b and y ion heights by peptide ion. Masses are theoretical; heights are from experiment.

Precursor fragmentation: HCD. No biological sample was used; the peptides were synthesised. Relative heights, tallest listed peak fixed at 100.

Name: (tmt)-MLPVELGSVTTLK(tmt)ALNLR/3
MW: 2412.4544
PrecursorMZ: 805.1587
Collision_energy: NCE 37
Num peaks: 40
175.119 19 y1+
288.203 4 y2+
361.211 70 b1+
402.246 6 y3+
472.316 3 y6++
474.295 82 b2+
515.330 5 y4+
571.348 3 b3+
579.382 9 y8++
586.367 13 y5+
629.906 15 y9++
670.416 18 b4+
679.440 6 y10++
722.956 7 y11++
751.467 13 y12++
799.459 59 b5+
808.009 23 y13++
872.530 15 y14++
912.543 9 b6+
914.555 11 b13++
922.064 8 y15++
943.625 11 y6+
950.073 8 b14++
969.564 7 b7+
970.591 100 y16++
1006.615 5 b15++
1027.133 25 y17++
1056.596 7 b8+
1063.637 6 b16++
1120.179 8 b17++
1155.665 3 b9+
1157.757 11 y8+
1256.712 1 b10+
1258.804 19 y9+
1357.873 4 y10+
1444.905 4 y11+
1501.926 14 y12+
1615.010 5 y13+
1744.053 3 y14+
1940.174 1 y16+

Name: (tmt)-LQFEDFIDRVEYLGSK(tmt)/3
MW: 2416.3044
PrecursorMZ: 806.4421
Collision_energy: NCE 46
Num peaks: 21
343.254 83 b1+
376.276 36 y1+
463.308 20 y2+
471.313 71 b2+
520.329 63 y3+
590.848 18 y8++
618.381 23 b3+
633.413 28 y4+
697.369 5 b9++
704.904 1 y10++
747.424 19 b4+
778.438 9 y11++
796.477 21 y5+
811.425 2 b11++
835.951 1 y12++
862.451 100 b5+
925.519 10 y6+
1009.519 33 b6+
1024.588 16 y7+
1122.603 7 b7+
1237.630 10 b8+

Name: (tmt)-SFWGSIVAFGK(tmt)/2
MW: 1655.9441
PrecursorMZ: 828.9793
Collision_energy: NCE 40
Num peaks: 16
317.202 100 b1+
376.276 37 y1+
433.297 64 y2+
464.271 88 b2+
580.366 63 y3+
650.350 28 b3+
651.403 64 y4+
707.371 37 b4+
750.471 43 y5+
794.403 98 b5+
863.555 10 y6+
907.488 44 b6+
950.587 10 y7+
1006.556 36 b7+
1077.593 26 b8+
1193.688 6 y9+

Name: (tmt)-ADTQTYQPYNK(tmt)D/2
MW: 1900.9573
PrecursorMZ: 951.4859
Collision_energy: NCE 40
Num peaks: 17
301.207 30 b1+
416.234 100 b2+
491.303 25 y2+
517.282 26 b3+
605.346 25 y3+
645.341 42 b4+
746.388 37 b5+
768.409 9 y4+
865.462 62 y5+
909.452 20 b6+
993.520 4 y6+
1037.510 20 b7+
1134.563 1 b8+
1156.584 3 y7+
1257.631 1 y8+
1297.626 1 b9+
1411.669 1 b10+

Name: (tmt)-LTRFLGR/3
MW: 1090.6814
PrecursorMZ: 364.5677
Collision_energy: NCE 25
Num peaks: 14
173.116 6 y3++
175.119 26 y1+
232.140 53 y2+
246.650 9 y4++
300.705 62 b3++
324.701 6 y5++
343.254 29 b1+
345.224 100 y3+
374.239 12 b4++
375.224 18 y6++
430.781 21 b5++
444.302 21 b2+
459.292 44 b6++
492.293 65 y4+

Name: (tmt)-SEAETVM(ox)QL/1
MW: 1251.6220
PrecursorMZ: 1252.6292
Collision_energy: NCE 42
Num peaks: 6
317.202 33 b1+
446.245 97 b2+
517.282 59 b3+
646.325 100 b4+
747.372 46 b5+
846.441 7 b6+

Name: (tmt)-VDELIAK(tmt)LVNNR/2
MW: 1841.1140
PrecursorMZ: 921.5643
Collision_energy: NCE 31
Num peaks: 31
175.119 23 y1+
289.162 11 y2+
329.239 36 b1+
403.205 23 y3+
444.266 77 b2+
502.273 17 y4+
522.330 6 y7++
573.308 47 b3+
578.872 2 y8++
615.357 19 y5+
635.414 17 y9++
670.931 2 b8++
686.392 34 b4+
699.935 100 y10++
720.466 9 b9++
757.449 11 y11++
777.487 6 b10++
799.476 38 b5+
834.508 15 b11++
870.513 19 b6+
972.615 21 y6+
1043.652 53 y7+
1156.736 34 y8+
1227.771 17 b7+
1269.820 28 y9+
1340.855 17 b8+
1398.863 51 y10+
1439.924 13 b9+
1513.890 38 y11+
1553.967 9 b10+
1668.010 17 b11+

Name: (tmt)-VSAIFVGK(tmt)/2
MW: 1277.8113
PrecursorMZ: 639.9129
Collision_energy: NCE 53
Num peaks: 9
329.239 69 b1+
376.276 13 y1+
416.271 100 b2+
433.297 28 y2+
487.308 79 b3+
532.366 10 y3+
600.392 26 b4+
679.434 6 y4+
747.460 5 b5+

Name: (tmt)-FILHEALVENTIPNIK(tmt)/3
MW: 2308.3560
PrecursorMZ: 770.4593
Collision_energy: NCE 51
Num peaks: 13
370.736 47 b4++
376.276 20 y1+
377.239 30 b1+
435.258 48 b5++
470.776 24 b6++
489.360 9 y2+
490.323 51 b2+
527.318 1 b7++
603.403 100 y3+
700.456 12 y4+
740.466 8 b4+
869.508 5 b5+
940.545 3 b6+

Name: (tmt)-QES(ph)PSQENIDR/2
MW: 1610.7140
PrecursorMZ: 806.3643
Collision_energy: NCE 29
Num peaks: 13
175.119 38 y1+
290.146 6 y2+
358.229 21 b1+
403.230 4 y3+
487.271 26 b2+
517.273 16 y4+
646.315 7 y5+
654.270 5 b3+
774.374 8 y6+
958.459 100 y8+
1095.456 7 b7+
1125.457 6 y9+
1437.610 13 b10+

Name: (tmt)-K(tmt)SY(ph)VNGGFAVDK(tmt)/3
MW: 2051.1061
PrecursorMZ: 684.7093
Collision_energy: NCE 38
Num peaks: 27
294.218 14 b1++
337.734 12 b2++
376.276 100 y1+
433.253 2 y6++
459.249 33 b3++
491.303 72 y2+
508.783 18 b4++
565.804 56 b5++
587.428 10 b1+
590.371 55 y3+
594.315 27 b6++
622.826 62 b7++
661.408 54 y4+
674.460 2 b2+
696.360 56 b8++
731.878 39 b9++
781.413 9 b10++
808.477 14 y5+
838.926 17 b11++
865.498 12 y6+
917.490 3 b3+
922.520 20 y7+
1016.558 2 b4+
1036.562 11 y8+
1130.601 3 b5+
1135.631 3 y9+
1244.644 4 b7+

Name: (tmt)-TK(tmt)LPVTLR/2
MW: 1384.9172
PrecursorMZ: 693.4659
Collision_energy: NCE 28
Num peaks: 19
175.119 100 y1+
288.203 9 y2+
331.218 11 b1+
389.251 7 y3+
449.810 6 b4++
488.319 2 y4+
499.344 41 b5++
528.361 12 y7++
549.868 48 b6++
585.372 33 y5+
606.410 19 b7++
688.476 29 b2+
698.456 13 y6+
801.560 38 b3+
898.613 5 b4+
997.681 15 b5+
1055.714 21 y7+
1098.729 15 b6+
1211.813 37 b7+

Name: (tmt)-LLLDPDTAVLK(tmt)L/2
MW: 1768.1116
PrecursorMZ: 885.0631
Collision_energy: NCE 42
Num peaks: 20
343.254 86 b1+
456.338 66 b2+
489.360 35 y2+
569.422 24 b3+
602.444 28 y3+
684.449 100 b4+
701.512 12 y4+
772.549 7 y5+
819.516 2 b11++
873.597 12 y6+
896.529 10 b6+
988.624 2 y7+
997.577 4 b7+
1068.614 8 b8+
1085.677 26 y8+
1167.682 5 b9+
1200.704 4 y9+
1280.766 2 b10+
1313.788 2 y10+
1426.872 1 y11+

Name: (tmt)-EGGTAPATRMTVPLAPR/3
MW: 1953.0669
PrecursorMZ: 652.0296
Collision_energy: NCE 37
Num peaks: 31
175.119 49 y1+
272.172 36 y2+
277.176 6 y5++
343.209 15 y3+
359.213 23 b1+
416.234 9 b2+
456.293 10 y4+
473.256 13 b3+
520.805 5 y9++
535.793 10 b9++
553.346 80 y5+
571.329 4 y10++
574.303 63 b4+
601.313 9 b10++
645.341 100 b5+
651.837 37 b11++
655.374 7 y12++
690.893 5 y13++
701.372 36 b12++
742.393 6 b6+
749.898 14 b13++
753.462 27 y7+
769.927 4 y15++
798.438 22 y16++
806.440 20 b14++
813.430 20 b7+
841.958 7 b15++
884.502 32 y8+
914.478 9 b8+
1401.736 4 b12+
1498.789 8 b13+